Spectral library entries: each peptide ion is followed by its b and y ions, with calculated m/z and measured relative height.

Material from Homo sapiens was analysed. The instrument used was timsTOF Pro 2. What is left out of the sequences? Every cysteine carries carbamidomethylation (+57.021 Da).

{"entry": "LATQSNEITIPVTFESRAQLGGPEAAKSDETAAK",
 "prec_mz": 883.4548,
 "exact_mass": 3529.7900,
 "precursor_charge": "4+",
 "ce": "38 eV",
 "moz": [414.235,496.256,501.267,519.277,609.304,615.310,634.304,666.326,721.336,744.352,849.431,857.436,920.468,944.494,958.484,1071.568,1082.037,1132.561,1182.095,1230.622,1337.688,1368.737],
 "rel_int": [89,49,57,39,10,68,51,100,28,25,60,59,21,61,58,65,62,10,29,59,32,11],
 "label": ["b4+","y10++","b5+","y5+","y12++","b6+","y6+","y14++","y7+","b7+","y8+","b8+","y9+","b17++","b9+","b10+","y21++","y22++","y23++","y24++","y26++","b13+"]}

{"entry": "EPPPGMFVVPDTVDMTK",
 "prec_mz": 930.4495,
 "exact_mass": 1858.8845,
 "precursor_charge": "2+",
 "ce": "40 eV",
 "moz": [379.201,494.228,593.296,609.270,855.407,906.424,954.475,1005.492,1104.561,1251.629,1536.744],
 "rel_int": [67,76,84,65,42,100,50,62,42,13,71],
 "label": ["y3+","y4+","y5+","b6+","b8+","y8+","b9+","y9+","y10+","y11+","y14+"]}

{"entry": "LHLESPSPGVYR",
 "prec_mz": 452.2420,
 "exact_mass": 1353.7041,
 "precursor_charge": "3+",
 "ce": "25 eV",
 "moz": [251.150,296.166,338.182,339.184,364.234,437.251,493.277,494.272,580.309,591.325,621.317,677.362,678.357,764.394,775.410],
 "rel_int": [21,67,38,28,16,8,26,43,100,82,4,27,10,35,19],
 "label": ["b2+","y5++","y2+","b6++","b3+","y3+","b4+","y4+","b5+","y5+","y11++","b6+","y6+","b7+","y7+"]}

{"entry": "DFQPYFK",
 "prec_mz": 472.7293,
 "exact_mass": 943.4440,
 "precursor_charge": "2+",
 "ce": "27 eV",
 "moz": [263.103,294.181,391.161,457.245,488.214,554.297,682.356,829.424],
 "rel_int": [15,39,17,21,12,100,36,13],
 "label": ["b2+","y2+","b3+","y3+","b4+","y4+","y5+","y6+"]}

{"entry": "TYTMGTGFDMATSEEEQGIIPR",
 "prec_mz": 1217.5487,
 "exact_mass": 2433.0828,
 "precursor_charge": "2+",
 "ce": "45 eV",
 "moz": [272.172,385.256,498.340,555.361,655.276,683.420,812.462,859.365,974.392,1258.627,1575.732],
 "rel_int": [93,85,66,51,87,35,100,55,44,61,56],
 "label": ["y2+","y3+","y4+","y5+","b6+","y6+","y7+","b8+","b9+","y11+","y14+"]}

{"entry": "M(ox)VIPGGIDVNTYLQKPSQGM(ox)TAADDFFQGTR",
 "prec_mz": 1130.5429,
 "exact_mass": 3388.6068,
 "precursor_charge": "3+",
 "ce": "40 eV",
 "moz": [247.111,360.195,457.248,461.247,571.291,684.375,755.383,799.402,870.410,872.883,1012.513,1057.502,1113.561,1296.113,1515.717],
 "rel_int": [42,100,58,27,27,16,16,66,44,51,72,7,19,20,26],
 "label": ["b2+","b3+","b4+","y4+","b6+","b7+","y6+","b8+","y7+","y16++","b10+","y19++","b11+","y23++","y28++"]}

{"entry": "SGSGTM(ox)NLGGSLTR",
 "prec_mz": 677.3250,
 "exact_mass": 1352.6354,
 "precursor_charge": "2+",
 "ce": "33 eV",
 "moz": [232.093,276.167,289.114,389.251,390.162,476.283,533.304,537.197,590.326,651.240,703.410,764.324,817.453,821.346,878.367,964.488,965.399,1065.536,1078.483,1122.557,1179.531,1209.589],
 "rel_int": [10,2,8,8,8,14,13,6,100,8,27,18,27,4,2,19,2,12,3,6,5,1],
 "label": ["b3+","y2+","b4+","y3+","b5+","y4+","y5+","b6+","y6+","b7+","y7+","b8+","y8+","b9+","b10+","y9+","b11+","y10+","b12+","y11+","b13+","y12+"]}

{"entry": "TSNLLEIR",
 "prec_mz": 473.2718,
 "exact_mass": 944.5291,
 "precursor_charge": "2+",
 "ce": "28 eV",
 "moz": [288.203,303.130,416.214,417.246,529.298,530.330,643.414,757.457,844.489],
 "rel_int": [26,30,19,38,24,100,33,94,28],
 "label": ["y2+","b3+","b4+","y3+","b5+","y4+","y5+","y6+","y7+"]}